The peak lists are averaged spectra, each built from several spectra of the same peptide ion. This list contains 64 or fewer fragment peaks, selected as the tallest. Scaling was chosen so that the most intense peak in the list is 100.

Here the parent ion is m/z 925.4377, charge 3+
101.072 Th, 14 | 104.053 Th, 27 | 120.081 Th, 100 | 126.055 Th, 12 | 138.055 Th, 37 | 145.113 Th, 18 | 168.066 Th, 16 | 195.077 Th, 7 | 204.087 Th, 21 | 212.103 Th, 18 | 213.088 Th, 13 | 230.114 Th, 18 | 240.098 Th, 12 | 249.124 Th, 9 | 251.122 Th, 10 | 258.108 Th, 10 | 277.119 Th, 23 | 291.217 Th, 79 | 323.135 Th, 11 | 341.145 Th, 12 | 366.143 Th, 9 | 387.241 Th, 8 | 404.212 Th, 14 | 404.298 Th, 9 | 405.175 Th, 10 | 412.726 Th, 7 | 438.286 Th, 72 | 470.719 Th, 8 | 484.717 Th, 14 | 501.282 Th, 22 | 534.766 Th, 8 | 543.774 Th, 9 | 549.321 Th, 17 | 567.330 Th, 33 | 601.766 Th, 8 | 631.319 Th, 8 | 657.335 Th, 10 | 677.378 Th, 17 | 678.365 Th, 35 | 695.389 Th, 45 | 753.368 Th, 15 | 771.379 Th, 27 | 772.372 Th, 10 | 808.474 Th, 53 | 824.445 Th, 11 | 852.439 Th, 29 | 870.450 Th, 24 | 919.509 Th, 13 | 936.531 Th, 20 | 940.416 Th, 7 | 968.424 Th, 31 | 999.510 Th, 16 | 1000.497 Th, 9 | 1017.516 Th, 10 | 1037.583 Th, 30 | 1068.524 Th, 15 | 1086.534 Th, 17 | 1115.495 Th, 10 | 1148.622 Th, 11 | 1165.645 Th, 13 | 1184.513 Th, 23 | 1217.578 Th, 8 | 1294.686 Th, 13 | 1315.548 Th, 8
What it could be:
- (itraq4)-IEGGSS(ph)NVFSMFEQTQIQEFK(itraq4) [low]
- (itraq4)-IEGGS(ph)SNVFSMFEQTQIQEFK(itraq4) [low]
These differ only in where the modification sits.
Source protein: Myosin regulatory light chain 2, ventricular/cardiac muscle isoform (Myl2, P51667)
Residues: 10-30
Organism: Mus musculus
Assignments (first sequence):
101.072 Th, 14 Q immonium | 104.053 Th, 27 M immonium | 120.081 Th, 100 F immonium | 126.055 Th, 12 unassigned | 138.055 Th, 37 unassigned | 145.113 Th, 18 tag ion | 168.066 Th, 16 unassigned | 195.077 Th, 7 unassigned | 204.087 Th, 21 unassigned | 212.103 Th, 18 QT-H2O internal | 213.088 Th, 13 unassigned | 230.114 Th, 18 QT internal | 240.098 Th, 12 EQ-H2O internal | 249.124 Th, 9 FE-CO internal | 251.122 Th, 10 unassigned | 258.108 Th, 10 EQ internal | 277.119 Th, 23 FE internal | 291.217 Th, 79 y1 | 323.135 Th, 11 unassigned | 341.145 Th, 12 unassigned | 366.143 Th, 9 unassigned | 387.241 Th, 8 b2 | 404.212 Th, 14 unassigned | 404.298 Th, 9 unassigned | 405.175 Th, 10 FEQ internal | 412.726 Th, 7 unassigned | 438.286 Th, 72 y2 | 470.719 Th, 8 unassigned | 484.717 Th, 14 unassigned | 501.282 Th, 22 b4 | 534.766 Th, 8 unassigned | 543.774 Th, 9 unassigned | 549.321 Th, 17 y3-H2O | 567.330 Th, 33 y3 | 601.766 Th, 8 unassigned | 631.319 Th, 8 unassigned | 657.335 Th, 10 b6-H3PO4 | 677.378 Th, 17 y4-H2O | 678.365 Th, 35 y4-NH3 | 695.389 Th, 45 y4 | 753.368 Th, 15 unassigned | 771.379 Th, 27 b7-H3PO4 | 772.372 Th, 10 b7-H3PO4+i | 808.474 Th, 53 y5 | 824.445 Th, 11 unassigned | 852.439 Th, 29 unassigned | 870.450 Th, 24 b8-H3PO4 | 919.509 Th, 13 y6-NH3 | 936.531 Th, 20 y6 | 940.416 Th, 7 unassigned | 968.424 Th, 31 b8 | 999.510 Th, 16 unassigned | 1000.497 Th, 9 unassigned | 1017.516 Th, 10 b9-H3PO4 | 1037.583 Th, 30 y7 | 1068.524 Th, 15 unassigned | 1086.534 Th, 17 unassigned | 1115.495 Th, 10 b9 | 1148.622 Th, 11 y8-NH3 | 1165.645 Th, 13 y8 | 1184.513 Th, 23 b10-H2O | 1217.578 Th, 8 unassigned | 1294.686 Th, 13 y9 | 1315.548 Th, 8 unassigned

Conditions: The sample derives from Mus musculus. The fragmentation method was HCD.